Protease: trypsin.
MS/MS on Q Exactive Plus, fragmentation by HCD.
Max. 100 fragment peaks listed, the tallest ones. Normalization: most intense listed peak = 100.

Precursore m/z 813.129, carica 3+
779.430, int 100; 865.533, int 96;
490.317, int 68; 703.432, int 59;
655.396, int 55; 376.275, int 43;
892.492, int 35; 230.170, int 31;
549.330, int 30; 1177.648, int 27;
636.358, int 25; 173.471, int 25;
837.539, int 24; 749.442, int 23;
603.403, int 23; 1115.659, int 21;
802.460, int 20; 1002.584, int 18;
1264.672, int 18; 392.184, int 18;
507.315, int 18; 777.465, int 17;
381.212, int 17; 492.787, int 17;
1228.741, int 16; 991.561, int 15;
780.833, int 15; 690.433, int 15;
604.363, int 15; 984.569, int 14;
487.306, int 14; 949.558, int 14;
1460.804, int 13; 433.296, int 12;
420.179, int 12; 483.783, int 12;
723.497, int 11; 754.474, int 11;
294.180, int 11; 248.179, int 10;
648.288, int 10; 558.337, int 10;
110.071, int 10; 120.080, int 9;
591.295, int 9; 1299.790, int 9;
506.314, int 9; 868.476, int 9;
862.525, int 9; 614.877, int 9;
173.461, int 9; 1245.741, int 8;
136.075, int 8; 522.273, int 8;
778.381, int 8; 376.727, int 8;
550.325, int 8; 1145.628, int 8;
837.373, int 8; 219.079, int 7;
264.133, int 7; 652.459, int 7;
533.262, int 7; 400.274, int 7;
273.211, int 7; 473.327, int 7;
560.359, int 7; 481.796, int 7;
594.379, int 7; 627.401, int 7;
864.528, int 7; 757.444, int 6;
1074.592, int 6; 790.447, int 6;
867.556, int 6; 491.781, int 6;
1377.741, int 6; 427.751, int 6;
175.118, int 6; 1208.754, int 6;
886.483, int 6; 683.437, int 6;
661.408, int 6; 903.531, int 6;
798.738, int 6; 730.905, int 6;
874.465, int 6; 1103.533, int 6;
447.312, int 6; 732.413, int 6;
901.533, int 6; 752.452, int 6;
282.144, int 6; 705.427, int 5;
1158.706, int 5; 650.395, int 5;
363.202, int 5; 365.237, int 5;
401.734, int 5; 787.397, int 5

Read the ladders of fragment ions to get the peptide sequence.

The 3+ precursor ion, m/z 813.129, has neutral mass 2436.365 Da.

We read the y series from the C-terminus, starting from water plus a proton (19.018):
y1 376.275: +357.257 = K(+229.16)
y2 433.296: +57.021 = G
y3 490.317: +57.021 = G
y4 603.403: +113.086 = L/I
y5 690.433: +87.030 = S
y6 777.465: +87.032 = S
y7 892.492: +115.027 = D
y8 991.561: +99.069 = V
Taking the last y ion from MH+ leaves 1445.81 = an unresolved gap

For the b series, read from the N-terminus and start from a proton (1.007):
b(n) 604.363: +603.356 = an unresolved gap
b(n) 703.432: +99.069 = V
b(n) 901.533: +198.101 = possibly P + T (order not shown)
b(n) 1002.584: +101.051 = T
b(n) 1115.659: +113.075 = L/I
b(n) 1228.741: +113.082 = L/I
b(n) 1299.790: +71.049 = A

Joining the ladders at b 1299.790 and y 991.561: 147.03 = M(+15.99)

These singly charged ions give only part of the sequence: <gap 603.356>V<gap 198.101>TLLAM[Oxidation]VDSSLGGK[TMT6plex]. Each L may be isoleucine.

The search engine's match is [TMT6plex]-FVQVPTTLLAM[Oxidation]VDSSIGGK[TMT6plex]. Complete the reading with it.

- [TMT6plex]-FVQ: calculated 603.358, observed 603.356
- PT: calculated 198.100, observed 198.101
The peptide's calculated mass is 2436.370 Da.

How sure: 99%
Peak annotations: y3 at 490.32, b4 at 703.43, y1 at 376.28, y7 at 892.49, cleaved tag at 230.17, y4 at 603.40, b8 at 1115.66, b7 at 1002.58, y6 at 777.47, b9 at 1228.74, y8 at 991.56, y5 at 690.43, b3 at 604.36, b7-H2O at 984.57, y2 at 433.30, imm(F) at 120.08, b10 at 1299.79, y10-CH4SO at 1145.63, y9-CH4SO at 1074.59, b6 at 901.53